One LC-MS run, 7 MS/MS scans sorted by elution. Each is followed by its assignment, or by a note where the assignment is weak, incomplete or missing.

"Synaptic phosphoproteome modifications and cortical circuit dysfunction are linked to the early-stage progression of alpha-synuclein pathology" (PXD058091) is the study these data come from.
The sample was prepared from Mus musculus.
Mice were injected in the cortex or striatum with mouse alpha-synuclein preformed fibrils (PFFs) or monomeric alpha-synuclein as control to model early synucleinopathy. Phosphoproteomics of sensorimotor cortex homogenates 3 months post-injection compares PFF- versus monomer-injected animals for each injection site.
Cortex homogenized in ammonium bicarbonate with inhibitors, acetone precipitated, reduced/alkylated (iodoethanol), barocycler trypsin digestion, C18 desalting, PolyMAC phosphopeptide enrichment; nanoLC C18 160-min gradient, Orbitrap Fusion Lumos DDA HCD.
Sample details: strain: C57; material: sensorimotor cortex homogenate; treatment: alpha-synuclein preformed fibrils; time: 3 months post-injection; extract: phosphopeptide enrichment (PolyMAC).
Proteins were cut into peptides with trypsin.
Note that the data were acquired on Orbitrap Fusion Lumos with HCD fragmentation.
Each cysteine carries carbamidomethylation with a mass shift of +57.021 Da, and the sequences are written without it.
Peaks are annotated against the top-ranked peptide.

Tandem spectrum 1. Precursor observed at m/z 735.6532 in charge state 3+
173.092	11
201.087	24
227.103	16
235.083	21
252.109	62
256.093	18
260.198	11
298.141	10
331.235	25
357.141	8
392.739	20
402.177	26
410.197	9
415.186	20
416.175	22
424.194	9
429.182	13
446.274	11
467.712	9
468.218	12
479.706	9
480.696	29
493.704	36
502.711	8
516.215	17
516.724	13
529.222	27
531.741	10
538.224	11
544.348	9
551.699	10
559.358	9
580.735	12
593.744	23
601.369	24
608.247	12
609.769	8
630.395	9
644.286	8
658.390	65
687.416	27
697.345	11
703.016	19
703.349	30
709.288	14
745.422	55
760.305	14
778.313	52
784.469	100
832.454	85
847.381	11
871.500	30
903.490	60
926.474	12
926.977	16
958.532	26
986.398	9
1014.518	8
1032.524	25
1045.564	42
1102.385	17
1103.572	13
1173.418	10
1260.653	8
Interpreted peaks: 260.20 = y2, 331.24 = y3, 544.35 = y6, 601.37 = y7, 658.39 = y8, 745.42 = y9, 832.45 = y10, 903.49 = y11, 1103.57 = y13, 252.11 = b2, 608.25 = b6, 709.29 = b7, 1102.39 = b10, 551.70 = b10++, 1173.42 = b11, 1014.52 = y12-H2O, 235.08 = b2-NH3, 778.31 = b8-H3PO4, 502.71 = b10-H3PO4++, 538.22 = b11-H3PO4++, 173.09 = internal-EA-CO, 201.09 = internal-EA, 227.10 = internal-PE, 298.14 = internal-PEA, 357.14 = internal-PGSD
Leading candidate: NHPGSDTS[Phospho]PEAEASSGGGGVALK - fairly confident
Precursor mass error: -0.2 ppm
Share of listed intensity explained: 46%
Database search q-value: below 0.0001
Taxon: Mus musculus
Precursor neutral mass: 2203.938 Da
Residues whose order the peaks leave open: N1-H2, P3-D6, S8-E10, G18-V20, L22-K23

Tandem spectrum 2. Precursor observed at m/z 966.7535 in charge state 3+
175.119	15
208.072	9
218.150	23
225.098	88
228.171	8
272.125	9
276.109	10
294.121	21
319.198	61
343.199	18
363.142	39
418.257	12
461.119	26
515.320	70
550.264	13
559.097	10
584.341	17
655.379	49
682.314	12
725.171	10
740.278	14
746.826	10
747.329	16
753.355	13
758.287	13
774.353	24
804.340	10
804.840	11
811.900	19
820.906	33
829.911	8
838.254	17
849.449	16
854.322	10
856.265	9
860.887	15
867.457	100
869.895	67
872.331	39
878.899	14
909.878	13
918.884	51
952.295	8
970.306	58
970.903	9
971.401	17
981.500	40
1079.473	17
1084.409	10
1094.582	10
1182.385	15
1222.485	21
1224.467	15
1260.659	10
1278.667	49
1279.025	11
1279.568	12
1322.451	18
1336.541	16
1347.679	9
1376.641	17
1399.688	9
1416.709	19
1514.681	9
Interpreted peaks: 175.12 = y1, 418.26 = y3, 746.83 = y12++, 804.34 = y13++, 970.90 = y16++, 228.17 = b2, 343.20 = b3, 747.33 = y12++ isotope, 804.84 = y13++ isotope, 971.40 = y16++ isotope
Leading candidate: VKDIGSENDFADDEHSTFEDNDSRR - fairly confident
Precursor mass error: +1.7 ppm
Share of listed intensity explained: 9%
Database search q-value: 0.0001
Taxon: Mus musculus
Precursor neutral mass: 2897.239 Da
Residues whose order the peaks leave open: V1-K2, I4-D9, F10-D12, E14-D22, S23-R24

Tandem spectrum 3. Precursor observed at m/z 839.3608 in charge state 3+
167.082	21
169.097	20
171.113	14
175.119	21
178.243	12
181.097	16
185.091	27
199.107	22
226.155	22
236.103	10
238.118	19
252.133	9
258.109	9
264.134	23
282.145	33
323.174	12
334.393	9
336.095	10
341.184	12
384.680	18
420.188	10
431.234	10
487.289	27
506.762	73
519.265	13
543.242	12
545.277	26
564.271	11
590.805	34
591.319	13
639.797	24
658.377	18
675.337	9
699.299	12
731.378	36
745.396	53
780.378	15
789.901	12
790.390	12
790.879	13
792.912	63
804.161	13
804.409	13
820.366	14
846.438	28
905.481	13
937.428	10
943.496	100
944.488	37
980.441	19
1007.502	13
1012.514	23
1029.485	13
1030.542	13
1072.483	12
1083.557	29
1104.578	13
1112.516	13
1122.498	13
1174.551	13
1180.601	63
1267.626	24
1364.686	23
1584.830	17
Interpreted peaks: 175.12 = y1, 431.23 = y4, 545.28 = y5, 745.40 = y7, 846.44 = y8, 943.50 = y9, 639.80 = y12++, 780.38 = y15++, 341.18 = b4, 1012.51 = y10-H3PO4, 506.76 = y10-H3PO4++, 1083.56 = y11-H3PO4, 1180.60 = y12-H3PO4, 590.81 = y12-H3PO4++, 1267.63 = y13-H3PO4, 1364.69 = y14-H3PO4, 731.38 = y15-H3PO4++, 323.17 = b4-H2O, 167.08 = internal-PS-H2O, 169.10 = internal-AP, 171.11 = internal-PT-CO, 181.10 = internal-PT-H2O, 185.09 = internal-PS, 199.11 = internal-PT, 264.13 = internal-PPS-H2O, 282.15 = internal-PPS, 336.10 = internal-PAS[Phospho]
Leading candidate: AAPTTSSSSS[Phospho]PPSPAS[Phospho]PTSLNQGAR - doubtful; alternatively AAPTTSS[Phospho]SSSPPSPAS[Phospho]PTSLNQGAR - doubtful; alternatively AAPTTSSS[Phospho]SSPPSPAS[Phospho]PTSLNQGAR - doubtful; alternatively AAPTTS[Phospho]SSSSPPSPAS[Phospho]PTSLNQGAR - doubtful
The fragments leave the site open.
Precursor neutral mass: 2515.061 Da

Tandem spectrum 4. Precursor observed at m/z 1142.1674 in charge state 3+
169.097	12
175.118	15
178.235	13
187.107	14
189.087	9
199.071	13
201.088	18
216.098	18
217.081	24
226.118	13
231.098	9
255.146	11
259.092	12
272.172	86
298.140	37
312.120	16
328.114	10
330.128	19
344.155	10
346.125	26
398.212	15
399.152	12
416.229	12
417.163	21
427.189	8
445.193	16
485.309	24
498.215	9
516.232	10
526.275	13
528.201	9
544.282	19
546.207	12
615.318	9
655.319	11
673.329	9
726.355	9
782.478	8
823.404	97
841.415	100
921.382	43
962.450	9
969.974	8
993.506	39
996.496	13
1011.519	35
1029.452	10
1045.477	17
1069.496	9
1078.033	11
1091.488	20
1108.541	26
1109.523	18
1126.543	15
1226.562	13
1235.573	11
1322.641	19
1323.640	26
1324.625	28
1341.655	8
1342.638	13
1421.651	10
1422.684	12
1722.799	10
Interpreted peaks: 175.12 = y1, 272.17 = y2, 921.38 = y8, 1091.49 = y10, 187.11 = b2, 445.19 = b4, 516.23 = b5, 255.15 = y2-NH3, 398.21 = y4-H3PO4, 526.28 = y5-H3PO4, 655.32 = y6-H3PO4, 726.36 = y7-H3PO4, 823.40 = y8-H3PO4, 993.51 = y10-H3PO4, 1322.64 = y13-H3PO4, 169.10 = b2-H2O, 298.14 = b3-H2O, 498.22 = b5-H2O, 189.09 = internal-TS, 199.07 = internal-SE-H2O, 201.09 = internal-EA, 216.10 = internal-SQ, 217.08 = internal-SE, 231.10 = internal-EE-CO, 259.09 = internal-EE, 312.12 = internal-EEA-H2O, 328.11 = internal-SEE-H2O, 330.13 = internal-EEA, 344.16 = internal-SQQ, 346.13 = internal-SEE, 417.16 = internal-SEEA, 1323.64 = y13-H3PO4 isotope
Leading candidate: VSEEAESQQWDTSKGDQVSQNGLPAEQGS[Phospho]PR - fairly confident
Precursor mass error: -1.4 ppm
Share of listed intensity explained: 57%
Taxon: Mus musculus
Precursor neutral mass: 3423.480 Da
Residues whose order the peaks leave open: V1-S2, E6-N21, G22-L23, P24-S29

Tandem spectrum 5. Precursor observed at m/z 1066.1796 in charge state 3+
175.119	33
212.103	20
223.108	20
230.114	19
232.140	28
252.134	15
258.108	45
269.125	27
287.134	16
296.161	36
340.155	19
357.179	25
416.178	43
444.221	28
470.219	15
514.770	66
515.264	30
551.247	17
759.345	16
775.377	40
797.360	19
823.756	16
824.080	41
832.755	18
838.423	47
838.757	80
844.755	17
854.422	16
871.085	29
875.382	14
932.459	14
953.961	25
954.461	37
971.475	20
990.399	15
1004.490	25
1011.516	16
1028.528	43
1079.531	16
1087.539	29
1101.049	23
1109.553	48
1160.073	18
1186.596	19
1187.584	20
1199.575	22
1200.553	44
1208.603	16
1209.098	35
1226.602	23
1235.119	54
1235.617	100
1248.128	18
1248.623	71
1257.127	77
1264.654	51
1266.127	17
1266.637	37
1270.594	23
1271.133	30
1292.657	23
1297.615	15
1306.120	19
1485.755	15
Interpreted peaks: 175.12 = y1, 775.38 = y7, 1028.53 = y9, 514.77 = y9++, 1306.12 = y24++, 287.13 = b3, 416.18 = b4, 953.96 = y18-H3PO4++, 1004.49 = y19-H3PO4++, 1109.55 = y21-H3PO4++, 1160.07 = y22-H3PO4++, 1200.55 = y22-NH3++, 1208.60 = y23-H3PO4++, 1257.13 = y24-H3PO4++, 1297.62 = y24-NH3++, 1292.66 = y25-H3PO4++, 269.13 = b3-H2O, 296.16 = internal-PPT, 357.18 = internal-QEV, 954.46 = y18-H3PO4++ isotope, 1209.10 = y23-H3PO4++ isotope
Leading candidate: GTQEVAPPTPLTPTSHTANTS[Phospho]PRPVSGMER - leaning
Precursor neutral mass: 3195.517 Da

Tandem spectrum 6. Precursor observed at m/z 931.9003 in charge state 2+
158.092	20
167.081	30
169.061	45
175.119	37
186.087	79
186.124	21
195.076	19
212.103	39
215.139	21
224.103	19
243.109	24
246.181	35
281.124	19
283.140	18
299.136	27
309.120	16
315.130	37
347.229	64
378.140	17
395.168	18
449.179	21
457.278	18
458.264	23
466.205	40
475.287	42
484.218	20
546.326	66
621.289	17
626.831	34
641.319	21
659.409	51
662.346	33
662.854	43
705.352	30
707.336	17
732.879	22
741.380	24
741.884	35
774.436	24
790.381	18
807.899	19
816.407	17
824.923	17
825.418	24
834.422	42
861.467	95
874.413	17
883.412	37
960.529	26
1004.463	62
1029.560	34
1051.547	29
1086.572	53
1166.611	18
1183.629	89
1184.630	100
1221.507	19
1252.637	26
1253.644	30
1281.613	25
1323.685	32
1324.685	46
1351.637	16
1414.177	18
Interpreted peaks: 246.18 = y2, 347.23 = y3, 475.29 = y4, 546.33 = y5, 659.41 = y6, 774.44 = y7, 861.47 = y8, 960.53 = y9, 1281.61 = y12, 186.09 = b2, 243.11 = b3, 457.28 = y4-H2O, 458.26 = y4-NH3, 1029.56 = y10-H3PO4, 1086.57 = y11-H3PO4, 1183.63 = y12-H3PO4, 169.06 = b2-NH3, 484.22 = b6-H3PO4, 158.09 = a2, 1184.63 = y12-H3PO4 isotope
Leading candidate: GQGTAS[Phospho]PGS[Phospho]VSDLAQTVK - tentative; alternatively GQGT[Phospho]ASPGS[Phospho]VSDLAQTVK - doubtful
The fragments leave the site open.
Taxon: Mus musculus
Precursor neutral mass: 1861.786 Da

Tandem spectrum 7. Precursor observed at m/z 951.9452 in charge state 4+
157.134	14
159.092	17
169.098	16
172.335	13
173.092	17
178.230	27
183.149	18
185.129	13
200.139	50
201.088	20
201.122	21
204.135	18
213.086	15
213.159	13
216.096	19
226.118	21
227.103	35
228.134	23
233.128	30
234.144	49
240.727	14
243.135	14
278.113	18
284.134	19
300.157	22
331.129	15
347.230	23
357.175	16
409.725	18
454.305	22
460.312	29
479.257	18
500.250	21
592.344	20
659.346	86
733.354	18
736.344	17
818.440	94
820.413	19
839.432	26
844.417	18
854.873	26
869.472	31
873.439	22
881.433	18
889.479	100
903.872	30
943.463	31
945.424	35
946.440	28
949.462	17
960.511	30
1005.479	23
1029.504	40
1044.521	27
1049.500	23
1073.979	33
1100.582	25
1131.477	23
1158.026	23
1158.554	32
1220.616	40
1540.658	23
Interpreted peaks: 204.14 = y2, 479.26 = y4, 592.34 = y5, 818.44 = y7, 409.73 = y7++, 889.48 = y8, 960.51 = y9, 1220.62 = y11, 659.35 = y12++, 1049.50 = y19++, 185.13 = b2, 300.16 = b3, 157.13 = a2, 500.25 = internal-PPYAA
Leading candidate: IADFGFS[Phospho]NEFTVGNKLDTFCGSPPYAAPELFQGK - tentative; alternatively IADFGFSNEFT[Phospho]VGNKLDTFCGSPPYAAPELFQGK - doubtful; alternatively IADFGFSNEFTVGNKLDTFCGS[Phospho]PPYAAPELFQGK - doubtful; alternatively IADFGFSNEFTVGNKLDT[Phospho]FCGSPPYAAPELFQGK - doubtful
The fragments leave the site open.
Taxon: Mus musculus
Precursor neutral mass: 3803.752 Da